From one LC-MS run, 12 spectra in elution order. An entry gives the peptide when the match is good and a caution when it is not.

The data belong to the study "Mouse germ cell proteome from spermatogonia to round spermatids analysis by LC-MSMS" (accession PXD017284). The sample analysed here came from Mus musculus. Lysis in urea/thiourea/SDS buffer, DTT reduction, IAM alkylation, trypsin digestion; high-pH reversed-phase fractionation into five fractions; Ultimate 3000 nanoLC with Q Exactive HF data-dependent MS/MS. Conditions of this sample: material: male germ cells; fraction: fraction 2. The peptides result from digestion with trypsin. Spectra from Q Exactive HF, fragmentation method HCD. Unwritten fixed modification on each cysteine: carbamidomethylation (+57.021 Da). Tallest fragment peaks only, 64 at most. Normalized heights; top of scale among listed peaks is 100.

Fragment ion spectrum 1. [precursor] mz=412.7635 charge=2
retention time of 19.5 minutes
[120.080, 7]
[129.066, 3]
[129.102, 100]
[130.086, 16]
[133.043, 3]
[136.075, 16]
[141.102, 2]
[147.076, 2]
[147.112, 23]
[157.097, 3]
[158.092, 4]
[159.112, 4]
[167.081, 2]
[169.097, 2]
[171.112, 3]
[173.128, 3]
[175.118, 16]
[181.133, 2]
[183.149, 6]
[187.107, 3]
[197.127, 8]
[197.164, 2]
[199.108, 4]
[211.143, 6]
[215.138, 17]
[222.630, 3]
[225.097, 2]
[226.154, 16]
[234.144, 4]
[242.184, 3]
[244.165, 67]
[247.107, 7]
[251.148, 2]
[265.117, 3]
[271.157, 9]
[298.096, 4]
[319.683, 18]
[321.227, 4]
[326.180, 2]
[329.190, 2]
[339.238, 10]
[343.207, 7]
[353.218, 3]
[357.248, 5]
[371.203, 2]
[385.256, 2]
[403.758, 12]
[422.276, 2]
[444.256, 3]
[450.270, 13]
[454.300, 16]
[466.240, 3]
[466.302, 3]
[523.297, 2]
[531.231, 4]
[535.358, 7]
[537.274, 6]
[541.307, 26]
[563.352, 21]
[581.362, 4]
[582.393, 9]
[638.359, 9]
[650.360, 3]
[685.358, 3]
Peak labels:
- 129.102: y1-H2O
- 244.165: y2
- 147.112: y1
- 563.352: b5-H2O
- 215.138: a2
- 454.300: y4
- 226.154: y2-H2O
- 130.086: y1-NH3
- 450.270: b4-H2O
- 403.758: precursor-H2O++
- 339.238: y3-H2O
- 582.393: y5
- 357.248: y3
- 581.362: b5
- 353.218: b3-H2O
Likeliest peptide: ELKPLPK (high, 99%)

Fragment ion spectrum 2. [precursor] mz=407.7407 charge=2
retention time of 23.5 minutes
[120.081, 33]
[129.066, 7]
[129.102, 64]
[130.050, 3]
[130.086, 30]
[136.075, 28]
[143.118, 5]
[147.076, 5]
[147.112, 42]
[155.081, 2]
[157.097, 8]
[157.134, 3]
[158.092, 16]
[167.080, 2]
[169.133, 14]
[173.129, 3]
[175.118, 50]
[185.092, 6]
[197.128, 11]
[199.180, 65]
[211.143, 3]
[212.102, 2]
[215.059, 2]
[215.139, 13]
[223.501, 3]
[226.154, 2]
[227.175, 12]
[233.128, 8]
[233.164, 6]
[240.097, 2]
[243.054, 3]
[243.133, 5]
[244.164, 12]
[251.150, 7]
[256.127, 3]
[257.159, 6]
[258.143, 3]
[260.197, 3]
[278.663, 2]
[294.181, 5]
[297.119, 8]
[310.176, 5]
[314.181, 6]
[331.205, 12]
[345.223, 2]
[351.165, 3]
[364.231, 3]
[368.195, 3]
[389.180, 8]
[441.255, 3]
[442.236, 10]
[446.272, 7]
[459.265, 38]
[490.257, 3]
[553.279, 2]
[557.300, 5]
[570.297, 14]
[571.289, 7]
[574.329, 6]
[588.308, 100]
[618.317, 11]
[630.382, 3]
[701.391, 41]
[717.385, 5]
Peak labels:
- 588.308: y5
- 199.180: a2
- 129.102: internal GV-CO
- 175.118: y1
- 701.391: y6
- 459.265: y4
- 158.092: y1-NH3
- 570.297: y5-H2O
- 215.139: internal LE-CO
- 331.205: y3
- 227.175: b2
- 442.236: y4-NH3
- 157.097: internal GV
- 314.181: y3-NH3
- 257.159: y2-NH3
- 243.133: internal LE
- 441.255: y4-H2O
Likeliest peptide: LLEQGVR (high, 99%)

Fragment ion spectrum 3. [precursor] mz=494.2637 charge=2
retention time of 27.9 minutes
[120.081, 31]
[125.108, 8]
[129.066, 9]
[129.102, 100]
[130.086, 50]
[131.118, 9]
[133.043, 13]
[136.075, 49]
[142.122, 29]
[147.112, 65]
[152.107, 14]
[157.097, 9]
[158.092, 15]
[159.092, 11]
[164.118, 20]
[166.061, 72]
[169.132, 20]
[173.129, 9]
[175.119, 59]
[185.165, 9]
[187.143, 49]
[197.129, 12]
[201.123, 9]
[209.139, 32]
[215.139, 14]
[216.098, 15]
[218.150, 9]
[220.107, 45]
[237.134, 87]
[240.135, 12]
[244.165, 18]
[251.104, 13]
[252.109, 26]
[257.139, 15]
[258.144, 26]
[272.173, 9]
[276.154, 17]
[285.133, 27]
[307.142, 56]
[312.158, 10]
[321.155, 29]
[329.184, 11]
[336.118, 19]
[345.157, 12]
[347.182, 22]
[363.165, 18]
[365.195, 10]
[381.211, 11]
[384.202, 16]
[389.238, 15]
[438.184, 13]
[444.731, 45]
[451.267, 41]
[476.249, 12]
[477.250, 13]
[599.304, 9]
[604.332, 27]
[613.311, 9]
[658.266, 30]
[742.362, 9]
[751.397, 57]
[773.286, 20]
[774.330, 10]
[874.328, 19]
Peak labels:
- 129.102: y1-H2O
- 237.134: b2
- 147.112: y1
- 751.397: y6
- 130.086: y1-NH3
- 444.731: y7++
- 209.139: a2
- 120.081: Imm-F
- 604.332: y5
- 258.144: y2-H2O
- 363.165: internal FSQ
- 276.154: y2
- 384.202: b3
- 389.238: y3
- 476.249: internal FSQL
- 345.157: internal FSQ-H2O
Likeliest peptide: VHFSQLEK (high, 99%)

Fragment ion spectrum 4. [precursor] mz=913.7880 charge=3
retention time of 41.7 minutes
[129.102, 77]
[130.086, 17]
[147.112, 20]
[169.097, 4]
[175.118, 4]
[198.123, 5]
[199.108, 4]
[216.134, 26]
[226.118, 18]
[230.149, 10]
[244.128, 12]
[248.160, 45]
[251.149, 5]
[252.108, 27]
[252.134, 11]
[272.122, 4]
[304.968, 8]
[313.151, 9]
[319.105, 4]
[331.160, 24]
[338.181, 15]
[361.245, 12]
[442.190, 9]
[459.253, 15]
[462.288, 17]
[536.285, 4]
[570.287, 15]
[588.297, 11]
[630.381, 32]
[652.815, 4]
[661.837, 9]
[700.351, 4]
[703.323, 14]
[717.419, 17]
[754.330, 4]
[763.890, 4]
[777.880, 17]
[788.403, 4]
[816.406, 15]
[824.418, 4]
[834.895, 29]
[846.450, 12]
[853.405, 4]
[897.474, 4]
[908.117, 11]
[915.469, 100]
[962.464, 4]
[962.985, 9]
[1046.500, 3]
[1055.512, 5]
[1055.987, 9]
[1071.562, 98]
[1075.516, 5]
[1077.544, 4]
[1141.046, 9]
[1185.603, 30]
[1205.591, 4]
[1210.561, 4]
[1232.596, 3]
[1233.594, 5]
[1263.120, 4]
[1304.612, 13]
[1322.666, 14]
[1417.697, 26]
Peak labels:
- 915.469: b8
- 1071.562: y10
- 129.102: y1-H2O
- 248.160: y2
- 630.381: y6
- 1185.603: y11
- 834.895: b15++
- 252.108: internal HN
- 1417.697: b13
- 216.134: b2
- 331.160: b3
- 147.112: y1
- 226.118: internal PQ
- 717.419: y7
- 130.086: y1-NH3
- 462.288: y4
- 777.880: b14++
- 816.406: b7
- 459.253: b4
- 570.287: b5-H2O
- 1322.666: y12
- 703.323: b6
- 1304.612: b12
- 244.128: internal KD
- 361.245: y3
- 846.450: y8
- 588.297: b5
- 908.117: precursor-NH3+++
- 230.149: y2-H2O
- 313.151: b3-H2O
- 442.190: internal PQES
- 1141.046: y21++
- 661.837: y12++
- 251.149: internal LH
- 1075.516: b9
- 198.123: b2-H2O
- 199.108: b2-NH3
- 824.418: y16-NH3++
- 700.351: b13-H2O++
- 652.815: b12++
- 319.105: internal CSA
- 169.097: internal PA
- 897.474: b8-H2O
- 536.285: y10++
- 1046.500: b19-H2O++
Likeliest peptide: SKDKEDLVCSAALHNPQESPATLTK (high, 99%)

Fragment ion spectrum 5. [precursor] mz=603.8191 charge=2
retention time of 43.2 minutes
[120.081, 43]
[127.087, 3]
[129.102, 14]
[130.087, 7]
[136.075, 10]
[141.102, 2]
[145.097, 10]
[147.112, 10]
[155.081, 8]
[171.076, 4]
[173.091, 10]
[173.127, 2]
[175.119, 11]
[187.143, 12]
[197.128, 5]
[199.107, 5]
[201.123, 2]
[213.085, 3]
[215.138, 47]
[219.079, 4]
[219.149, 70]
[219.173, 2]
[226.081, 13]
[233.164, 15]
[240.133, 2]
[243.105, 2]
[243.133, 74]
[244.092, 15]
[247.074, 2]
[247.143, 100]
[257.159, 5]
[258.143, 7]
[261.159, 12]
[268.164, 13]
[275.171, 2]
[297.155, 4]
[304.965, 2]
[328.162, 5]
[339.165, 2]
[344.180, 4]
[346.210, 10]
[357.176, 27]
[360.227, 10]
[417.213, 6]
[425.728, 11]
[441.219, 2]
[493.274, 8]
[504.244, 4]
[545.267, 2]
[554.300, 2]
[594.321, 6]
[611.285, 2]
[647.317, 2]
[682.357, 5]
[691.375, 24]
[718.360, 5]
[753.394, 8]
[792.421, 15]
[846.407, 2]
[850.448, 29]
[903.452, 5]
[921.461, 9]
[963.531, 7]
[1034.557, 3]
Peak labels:
- 120.081: Imm-F
- 691.375: y6
- 792.421: y7
- 129.102: y1-H2O
- 268.164: b3-H2O
- 173.091: b2
- 147.112: y1
- 145.097: a2
- 346.210: y3
- 921.461: y8
- 155.081: b2-H2O
- 493.274: y4
- 130.087: y1-NH3
- 258.143: y2-NH3
- 417.213: internal PTFA
- 594.321: y5
- 903.452: y8-H2O
- 257.159: y2-H2O
- 344.180: internal TLE
- 1034.557: y9
- 275.171: y2
- 545.267: internal PTFAQ
Likeliest peptide: ATLETPTFAQK (high, 99%)

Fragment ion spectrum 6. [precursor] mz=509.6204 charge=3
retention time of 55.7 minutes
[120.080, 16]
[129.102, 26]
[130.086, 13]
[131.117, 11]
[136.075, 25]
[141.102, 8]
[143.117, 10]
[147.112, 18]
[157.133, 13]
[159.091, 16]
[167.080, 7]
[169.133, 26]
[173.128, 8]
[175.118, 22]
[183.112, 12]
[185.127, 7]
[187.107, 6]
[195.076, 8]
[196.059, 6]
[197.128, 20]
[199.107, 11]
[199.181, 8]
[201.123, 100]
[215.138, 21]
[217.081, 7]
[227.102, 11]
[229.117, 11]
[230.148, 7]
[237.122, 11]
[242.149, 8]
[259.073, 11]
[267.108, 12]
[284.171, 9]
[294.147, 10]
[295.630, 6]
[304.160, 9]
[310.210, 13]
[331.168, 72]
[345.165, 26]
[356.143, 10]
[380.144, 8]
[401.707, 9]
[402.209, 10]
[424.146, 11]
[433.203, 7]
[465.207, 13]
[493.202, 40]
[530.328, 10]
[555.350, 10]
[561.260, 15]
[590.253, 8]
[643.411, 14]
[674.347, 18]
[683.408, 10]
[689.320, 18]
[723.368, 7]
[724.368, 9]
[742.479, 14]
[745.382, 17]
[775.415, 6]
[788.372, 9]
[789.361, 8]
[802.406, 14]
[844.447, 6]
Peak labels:
- 175.118: y1
- 674.347: y5
- 745.382: y6
- 561.260: y4
- 683.408: b6
- 555.350: b5
- 304.160: y2
- 433.203: y3
- 844.447: y7
Likeliest peptide: KLEALQVALQEER (fairly high, 90%)

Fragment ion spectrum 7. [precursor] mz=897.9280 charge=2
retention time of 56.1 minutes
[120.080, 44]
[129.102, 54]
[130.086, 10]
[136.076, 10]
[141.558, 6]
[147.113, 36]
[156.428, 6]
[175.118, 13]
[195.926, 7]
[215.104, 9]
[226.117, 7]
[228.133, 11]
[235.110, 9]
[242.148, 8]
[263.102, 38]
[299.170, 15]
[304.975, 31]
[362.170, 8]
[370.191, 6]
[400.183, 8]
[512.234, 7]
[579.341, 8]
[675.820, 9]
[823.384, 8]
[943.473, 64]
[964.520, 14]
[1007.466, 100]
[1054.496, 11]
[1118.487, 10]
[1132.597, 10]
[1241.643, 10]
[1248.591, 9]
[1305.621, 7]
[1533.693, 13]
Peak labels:
- 1007.466: y9
- 943.473: y9-CH4SO
- 129.102: y1-H2O
- 120.080: Imm-F
- 263.102: b2
- 147.113: y1
- 299.170: internal QGL
- 228.133: internal VQ
- 130.086: y1-NH3
- 1118.487: y10-NH3
- 215.104: internal DV
- 235.110: a2
- 242.148: internal LQ
- 362.170: b3
- 823.384: y7
- 400.183: internal DVQG
- 1305.621: y12
- 226.117: internal QP
Likeliest peptide: FDVQGLQPSGEEM(ox)TLK (fairly high, 90%)

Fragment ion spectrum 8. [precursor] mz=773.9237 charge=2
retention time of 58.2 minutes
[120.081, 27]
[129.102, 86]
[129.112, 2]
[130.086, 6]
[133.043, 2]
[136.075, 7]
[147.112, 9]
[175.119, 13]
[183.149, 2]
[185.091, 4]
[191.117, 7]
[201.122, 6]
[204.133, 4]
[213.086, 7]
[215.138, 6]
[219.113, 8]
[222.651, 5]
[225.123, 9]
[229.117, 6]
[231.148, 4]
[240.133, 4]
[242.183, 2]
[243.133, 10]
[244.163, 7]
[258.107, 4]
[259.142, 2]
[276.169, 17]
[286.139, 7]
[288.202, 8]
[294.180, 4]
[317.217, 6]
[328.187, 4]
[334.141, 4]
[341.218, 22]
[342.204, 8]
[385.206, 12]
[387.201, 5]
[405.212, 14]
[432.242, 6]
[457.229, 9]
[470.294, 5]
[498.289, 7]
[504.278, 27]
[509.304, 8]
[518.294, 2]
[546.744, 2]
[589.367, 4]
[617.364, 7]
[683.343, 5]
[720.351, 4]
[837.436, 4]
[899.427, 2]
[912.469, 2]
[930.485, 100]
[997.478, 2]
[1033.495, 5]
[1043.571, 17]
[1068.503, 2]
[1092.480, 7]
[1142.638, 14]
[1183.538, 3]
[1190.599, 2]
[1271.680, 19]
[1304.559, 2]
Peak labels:
- 930.485: y8
- 504.278: b4
- 120.081: Imm-F
- 1271.680: y11
- 276.169: b2
- 1043.571: b9
- 1142.638: y10
- 405.212: b3
- 175.119: y1
- 243.133: internal EL
- 457.229: y8-NH3++
- 225.123: internal EL-H2O
- 288.202: y2
- 617.364: b5
- 215.138: internal IT
- 229.117: internal EV
- 201.122: internal EV-CO
- 387.201: b3-H2O
- 470.294: internal KEVI
- 589.367: a5
- 720.351: y6
- 259.142: b2-NH3
- 129.112: Imm-R
- 912.469: y8-H2O
Likeliest peptide: FKEVIPITDSELR (high, 99%)
Apparently also in the isolation window: FAFDACNDVPAPPK (2+), giving y1 147.112, b2 219.113, y2 244.163, y3 341.218, y5 509.304, y9 997.478, y10 1068.503, y11 1183.538

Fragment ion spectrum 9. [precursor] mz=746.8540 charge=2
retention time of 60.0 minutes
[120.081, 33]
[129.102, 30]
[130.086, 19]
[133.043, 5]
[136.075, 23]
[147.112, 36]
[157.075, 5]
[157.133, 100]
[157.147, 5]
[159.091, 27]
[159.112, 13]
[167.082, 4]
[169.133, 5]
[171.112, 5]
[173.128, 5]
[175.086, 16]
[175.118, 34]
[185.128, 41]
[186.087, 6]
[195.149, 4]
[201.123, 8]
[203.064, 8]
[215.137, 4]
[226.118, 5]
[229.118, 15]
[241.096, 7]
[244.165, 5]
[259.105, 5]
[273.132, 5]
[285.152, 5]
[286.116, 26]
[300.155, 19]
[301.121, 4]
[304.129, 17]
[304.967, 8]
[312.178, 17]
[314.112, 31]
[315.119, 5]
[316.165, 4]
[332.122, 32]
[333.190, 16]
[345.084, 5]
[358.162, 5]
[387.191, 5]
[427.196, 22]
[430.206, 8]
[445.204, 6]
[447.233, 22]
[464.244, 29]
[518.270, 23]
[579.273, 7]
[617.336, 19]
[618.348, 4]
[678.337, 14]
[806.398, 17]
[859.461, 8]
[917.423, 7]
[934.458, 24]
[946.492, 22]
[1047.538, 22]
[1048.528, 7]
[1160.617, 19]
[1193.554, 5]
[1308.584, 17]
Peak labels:
- 157.133: a2
- 185.128: b2
- 147.112: y1
- 129.102: y1-H2O
- 159.091: Imm-W
- 518.270: y4
- 946.492: y8
- 447.233: y3
- 130.086: y1-NH3
- 300.155: b3
- 617.336: y5
- 1308.584: y11
- 333.190: y2
- 229.118: internal ID
- 430.206: y3-NH3
- 201.123: internal SL
- 203.064: internal DS
- 859.461: y7
- 186.087: internal AN
- 171.112: internal VA
- 1193.554: y10
- 133.043: Imm-C(cam)
- 173.128: internal SL-CO
- 387.191: b4
- 285.152: internal VAN
- 316.165: y2-NH3
Likeliest peptide: AIDSCSLEVANWK (high, 99%)

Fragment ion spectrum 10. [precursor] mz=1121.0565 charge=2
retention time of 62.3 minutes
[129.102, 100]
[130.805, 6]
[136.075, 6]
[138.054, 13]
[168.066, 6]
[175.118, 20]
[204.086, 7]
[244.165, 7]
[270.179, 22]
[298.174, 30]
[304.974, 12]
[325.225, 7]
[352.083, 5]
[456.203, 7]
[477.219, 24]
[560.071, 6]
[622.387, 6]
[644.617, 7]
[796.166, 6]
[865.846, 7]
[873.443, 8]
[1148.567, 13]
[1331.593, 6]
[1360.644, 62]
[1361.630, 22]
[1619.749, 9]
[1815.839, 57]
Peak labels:
- 1360.644: y13
- 1815.839: y18
- 298.174: b3
- 270.179: a3
- 175.118: y1
- 1148.567: y11
- 873.443: y9
- 622.387: b6
Likeliest peptide: (ac)-VGVKPVGSDPDFQPELSGAGSR (fairly high, 90%)

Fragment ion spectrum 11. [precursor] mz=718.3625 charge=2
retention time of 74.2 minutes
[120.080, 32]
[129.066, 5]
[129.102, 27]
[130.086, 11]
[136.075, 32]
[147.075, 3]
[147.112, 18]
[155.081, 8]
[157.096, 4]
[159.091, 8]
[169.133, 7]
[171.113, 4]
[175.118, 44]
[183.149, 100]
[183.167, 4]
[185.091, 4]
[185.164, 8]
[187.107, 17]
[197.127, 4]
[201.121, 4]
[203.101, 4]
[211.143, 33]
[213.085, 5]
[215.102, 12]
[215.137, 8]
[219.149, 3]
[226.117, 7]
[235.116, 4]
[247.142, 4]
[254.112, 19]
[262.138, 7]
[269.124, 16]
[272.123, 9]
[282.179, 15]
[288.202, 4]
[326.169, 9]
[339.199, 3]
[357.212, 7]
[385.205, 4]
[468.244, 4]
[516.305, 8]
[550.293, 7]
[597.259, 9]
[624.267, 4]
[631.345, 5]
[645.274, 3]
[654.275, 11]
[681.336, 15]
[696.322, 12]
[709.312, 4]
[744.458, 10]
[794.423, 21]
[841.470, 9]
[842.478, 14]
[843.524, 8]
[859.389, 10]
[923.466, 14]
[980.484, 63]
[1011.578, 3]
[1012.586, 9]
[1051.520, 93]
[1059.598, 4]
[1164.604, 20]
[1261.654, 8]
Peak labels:
- 183.149: internal PI-CO
- 1051.520: y9
- 980.484: y8
- 175.118: y1
- 211.143: internal PI
- 120.080: Imm-F
- 794.423: y6
- 1164.604: y10
- 254.112: b3-H2O
- 282.179: internal PIA
- 681.336: y5
- 923.466: y7
- 272.123: b3
- 1261.654: y11
- 550.293: y4
- 357.212: a4
- 129.066: internal AG
- 468.244: internal PIAGE
- 157.096: internal SP-CO
- 185.091: internal SP
- 385.205: b4
- 247.142: internal FV
- 147.075: a2
- 219.149: internal FV-CO
- 339.199: internal PIAG
Likeliest peptide: SSPIAGELMFVER (high, 99%)

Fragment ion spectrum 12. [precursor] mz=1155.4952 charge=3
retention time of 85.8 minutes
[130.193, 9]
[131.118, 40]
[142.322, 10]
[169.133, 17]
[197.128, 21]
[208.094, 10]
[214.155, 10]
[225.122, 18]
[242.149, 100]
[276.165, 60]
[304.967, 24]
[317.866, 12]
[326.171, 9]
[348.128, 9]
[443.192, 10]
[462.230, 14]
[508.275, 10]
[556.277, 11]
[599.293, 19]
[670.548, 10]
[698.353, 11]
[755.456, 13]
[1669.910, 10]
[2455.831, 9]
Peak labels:
- 242.149: b2
- 276.165: y2
- 197.128: internal PV
- 599.293: y5
- 225.122: b2-NH3
- 169.133: internal PV-CO
- 462.230: y4
- 556.277: internal PVMVE
- 698.353: y6
- 214.155: a2
- 443.192: internal DPVM
- 326.171: internal IDP
Likeliest peptide: LQIDPVMVETMEMSQDYYDMESMVHADTR (low, 60%)